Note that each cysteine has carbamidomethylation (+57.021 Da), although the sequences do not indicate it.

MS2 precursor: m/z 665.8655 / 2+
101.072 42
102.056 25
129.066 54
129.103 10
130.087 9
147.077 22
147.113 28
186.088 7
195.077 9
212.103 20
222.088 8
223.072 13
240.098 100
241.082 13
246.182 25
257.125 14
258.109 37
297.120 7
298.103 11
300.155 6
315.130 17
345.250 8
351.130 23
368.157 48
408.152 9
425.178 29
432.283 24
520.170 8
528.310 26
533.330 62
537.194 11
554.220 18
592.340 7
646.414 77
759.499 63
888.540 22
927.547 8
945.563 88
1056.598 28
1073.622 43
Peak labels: y1+ +K (147.113), y2+ +V (246.182), y3+ +V (345.250), y4+ +S (432.283), y5+ +T (533.330), y6+ +I (646.414), y7+ +I (759.499), y8+ +E (888.540), y9+ +G (945.563), y10+ +Q (1073.622), b2+ +EQ (258.109), y1-H2O+ (129.103), y1-NH3+ (130.087), y9-H2O+ (927.547), y10-NH3+ (1056.598), y10-H2O++ (528.310), y11-H2O++ (592.340), b2-H2O+ (240.098), b2-NH3+ (241.082), b3-H2O+ (368.157), b4-H2O+ (425.178), b5-H2O+ (554.220), a1+ (102.056), internal QG (186.088), internal QQ (257.125), internal QGE-H2O (297.120), internal GEI (300.155), internal QGE (315.130), imm Q (101.072)
What it could be:
1. EQQGEIITSVVK (confidence 99%)
Calculated mass: 1329.7140 Da
Matched intensity: 83%
Bonds covered: 10 of 11
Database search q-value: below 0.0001
Organism: Photorhabdus laumondii
Observed mass: 1329.716 Da

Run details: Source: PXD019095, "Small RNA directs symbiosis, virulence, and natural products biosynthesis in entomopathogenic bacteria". The sample under study is from Photorhabdus laumondii. Digestion of the proteins employed trypsin. Data were collected on Q Exactive.